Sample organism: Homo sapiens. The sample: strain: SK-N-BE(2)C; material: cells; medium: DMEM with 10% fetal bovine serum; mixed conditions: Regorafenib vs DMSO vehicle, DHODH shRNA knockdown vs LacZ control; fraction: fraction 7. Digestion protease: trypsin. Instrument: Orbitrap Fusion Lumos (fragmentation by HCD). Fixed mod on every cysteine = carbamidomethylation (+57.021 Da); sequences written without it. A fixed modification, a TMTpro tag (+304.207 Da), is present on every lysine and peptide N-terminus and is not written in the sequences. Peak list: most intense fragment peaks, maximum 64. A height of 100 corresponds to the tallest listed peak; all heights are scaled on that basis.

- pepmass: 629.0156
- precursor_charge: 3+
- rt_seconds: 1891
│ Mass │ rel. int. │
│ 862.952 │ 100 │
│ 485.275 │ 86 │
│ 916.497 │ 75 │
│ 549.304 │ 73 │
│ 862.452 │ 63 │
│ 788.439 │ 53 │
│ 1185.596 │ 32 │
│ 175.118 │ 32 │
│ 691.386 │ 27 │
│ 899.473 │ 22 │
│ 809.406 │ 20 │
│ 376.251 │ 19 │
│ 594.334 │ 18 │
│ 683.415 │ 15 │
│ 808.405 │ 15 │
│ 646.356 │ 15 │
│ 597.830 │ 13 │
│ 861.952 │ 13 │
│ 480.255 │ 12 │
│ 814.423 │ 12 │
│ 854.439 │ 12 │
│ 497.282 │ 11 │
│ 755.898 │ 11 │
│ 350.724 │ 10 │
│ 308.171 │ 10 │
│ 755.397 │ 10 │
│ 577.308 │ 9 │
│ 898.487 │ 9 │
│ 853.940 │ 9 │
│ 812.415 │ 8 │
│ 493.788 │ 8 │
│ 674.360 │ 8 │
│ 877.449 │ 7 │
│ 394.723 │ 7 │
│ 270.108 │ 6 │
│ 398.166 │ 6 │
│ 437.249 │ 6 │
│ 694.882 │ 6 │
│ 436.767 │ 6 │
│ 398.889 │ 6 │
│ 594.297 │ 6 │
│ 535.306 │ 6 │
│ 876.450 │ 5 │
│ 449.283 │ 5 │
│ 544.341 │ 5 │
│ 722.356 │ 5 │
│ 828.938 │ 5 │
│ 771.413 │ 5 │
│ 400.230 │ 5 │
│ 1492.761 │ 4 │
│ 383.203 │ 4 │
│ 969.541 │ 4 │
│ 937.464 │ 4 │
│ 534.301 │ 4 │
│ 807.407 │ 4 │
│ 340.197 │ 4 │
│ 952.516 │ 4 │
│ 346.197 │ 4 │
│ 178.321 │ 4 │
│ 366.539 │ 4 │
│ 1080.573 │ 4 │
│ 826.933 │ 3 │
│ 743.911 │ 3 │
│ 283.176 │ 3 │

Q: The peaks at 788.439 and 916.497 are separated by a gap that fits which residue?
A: The separation is 128.058, consistent with glutamine (Q) at residue mass 128.059.

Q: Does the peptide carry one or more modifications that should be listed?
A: The answer is no.

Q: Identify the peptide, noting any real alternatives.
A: APARPGDQPPPPPQR
Posterior probability: 99%

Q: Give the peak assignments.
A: 485.28 b7++ | 916.50 y8 | 549.30 b8++ | 788.44 y7 | 1185.60 y11 | 175.12 y1 | 691.39 y6 | 899.47 y8-NH3 | 376.25 b1 | 594.33 y5 | 683.42 b4-NH3 | 646.36 b10++ | 597.83 b9++ | 480.26 y4-NH3 | 497.28 y4 | 755.90 y14++ M+1 | 350.72 b4++ | 755.40 y14++ | 577.31 y5-NH3 | 674.36 y6-NH3 | 394.72 y7++ | 270.11 internal PGD | 398.17 internal PGDQ | 694.88 b11++ | 594.30 internal PARPGD | 544.34 b3 | 771.41 y7-NH3 | 400.23 y3 | 1492.76 y14-NH3 | 383.20 y3-NH3 | 969.54 b7 | 952.52 b7-NH3 | 346.20 y6++ | 1080.57 b8-NH3

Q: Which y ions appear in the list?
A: y1, y3, y4, y5, y6, y7, y8, y11 and y14.

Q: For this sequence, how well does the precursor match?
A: Calc. m/z 629.0170, error -2.2 ppm.

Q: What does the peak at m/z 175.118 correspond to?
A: The ion observed at m/z 175.118 is y1. It represents the last residue (R), charge 1+.